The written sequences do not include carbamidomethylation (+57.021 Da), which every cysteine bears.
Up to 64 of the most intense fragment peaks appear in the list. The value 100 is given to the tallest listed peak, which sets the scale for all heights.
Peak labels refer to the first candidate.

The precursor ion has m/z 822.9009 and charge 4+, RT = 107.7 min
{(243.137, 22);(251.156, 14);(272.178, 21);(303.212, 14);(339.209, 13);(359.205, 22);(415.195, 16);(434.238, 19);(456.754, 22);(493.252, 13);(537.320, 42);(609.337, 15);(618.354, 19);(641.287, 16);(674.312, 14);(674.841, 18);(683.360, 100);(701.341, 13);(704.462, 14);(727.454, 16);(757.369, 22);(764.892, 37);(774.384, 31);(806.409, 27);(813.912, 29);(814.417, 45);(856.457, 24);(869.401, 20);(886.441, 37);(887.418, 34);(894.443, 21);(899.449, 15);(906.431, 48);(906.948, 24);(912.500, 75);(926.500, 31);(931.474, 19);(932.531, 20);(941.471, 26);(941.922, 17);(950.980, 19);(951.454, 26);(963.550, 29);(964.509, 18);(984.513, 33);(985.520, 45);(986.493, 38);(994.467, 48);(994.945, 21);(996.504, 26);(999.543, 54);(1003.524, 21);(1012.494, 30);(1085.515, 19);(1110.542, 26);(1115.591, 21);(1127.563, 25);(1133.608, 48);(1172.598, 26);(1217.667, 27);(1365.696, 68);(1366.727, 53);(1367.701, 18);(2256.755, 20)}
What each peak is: 272.178: y2 | 359.205: y3 | 757.369: y6 | 856.457: y7 | 984.513: y8 | 1365.696: y12 | 683.360: y12^2 | 764.892: y13^2 | 886.441: y16^2 | 994.467: y18^2 | 887.418: b8 | 986.493: b9 | 674.841: y12-NH3^2 | 1085.515: y20-H2O^2 | 641.287: b6-H2O | 869.401: b8-H2O | 609.337: internal PNGLQV
Best hit: ATLDEEDLVDSLSEGDAYPNGLQVNFHSPR
Assignment confidence: 90%
Mods: none
Mass error: +16.0 ppm
Cleavages seen: 11 of 29
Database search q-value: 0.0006
Stretches of unproven order: A1-L8, D10-L12, S13-E14, G15-A17, P19-L22, N25-H27, P29-R30

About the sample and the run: Sample organism: Homo sapiens. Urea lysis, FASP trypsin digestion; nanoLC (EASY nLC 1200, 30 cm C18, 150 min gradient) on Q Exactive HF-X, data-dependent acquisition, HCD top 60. Experimental condition: strain: HK-2; material: cells. Protease: trypsin. Which fragmentation method? HCD.